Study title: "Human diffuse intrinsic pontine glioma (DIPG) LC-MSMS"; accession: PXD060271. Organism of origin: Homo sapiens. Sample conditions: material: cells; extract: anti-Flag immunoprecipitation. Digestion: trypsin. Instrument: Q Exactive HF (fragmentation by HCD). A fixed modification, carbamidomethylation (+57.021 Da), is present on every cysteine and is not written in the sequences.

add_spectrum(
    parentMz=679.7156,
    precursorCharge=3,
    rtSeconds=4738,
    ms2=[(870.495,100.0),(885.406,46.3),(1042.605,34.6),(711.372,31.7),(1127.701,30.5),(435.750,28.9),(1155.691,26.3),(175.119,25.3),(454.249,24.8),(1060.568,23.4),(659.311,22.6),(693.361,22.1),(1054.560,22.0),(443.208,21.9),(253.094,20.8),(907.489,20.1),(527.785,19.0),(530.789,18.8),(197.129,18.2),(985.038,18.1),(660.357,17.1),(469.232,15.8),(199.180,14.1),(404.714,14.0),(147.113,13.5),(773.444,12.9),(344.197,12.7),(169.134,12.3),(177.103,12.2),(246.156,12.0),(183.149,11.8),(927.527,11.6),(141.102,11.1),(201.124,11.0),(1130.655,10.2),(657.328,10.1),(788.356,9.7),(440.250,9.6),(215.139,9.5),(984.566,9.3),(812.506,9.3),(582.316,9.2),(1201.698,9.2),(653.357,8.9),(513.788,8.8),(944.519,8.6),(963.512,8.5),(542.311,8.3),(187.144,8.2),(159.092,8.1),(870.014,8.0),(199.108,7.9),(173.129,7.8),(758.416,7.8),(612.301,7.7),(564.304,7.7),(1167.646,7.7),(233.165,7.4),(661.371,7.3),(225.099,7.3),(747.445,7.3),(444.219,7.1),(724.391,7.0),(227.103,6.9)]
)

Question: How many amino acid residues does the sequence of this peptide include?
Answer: A total of 18 residues.

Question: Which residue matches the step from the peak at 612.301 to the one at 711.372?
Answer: Gap of 99.071 observed, consistent with residue mass 99.068 for valine (V).

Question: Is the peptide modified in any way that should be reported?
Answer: The answer is no.

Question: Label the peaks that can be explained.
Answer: y1+ = 147.113, y2-NH3+ = 201.124, int(PVF) = 344.197, b7++ = 404.714, y8++ = 435.750, b8++ = 454.249, int(PLEE) = 469.232, b9++ = 527.785, int(PLEEI) = 582.316, b5+ = 612.301, y6+ = 660.357, b6-H2O+ = 693.361, b6+ = 711.372, y7+ = 773.444, y8+ = 870.495, b8+ = 907.489, b9+ = 1054.560, y10+ = 1130.655, b10+ = 1167.646

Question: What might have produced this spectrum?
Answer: IHHHSVPVFIPLEEIAAK
Est. probability: 99%

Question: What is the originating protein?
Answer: Centromere protein O (CENPO, Q9BU64), residues 150 to 167.

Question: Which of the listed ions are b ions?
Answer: b5, b6, b7, b8, b9 and b10.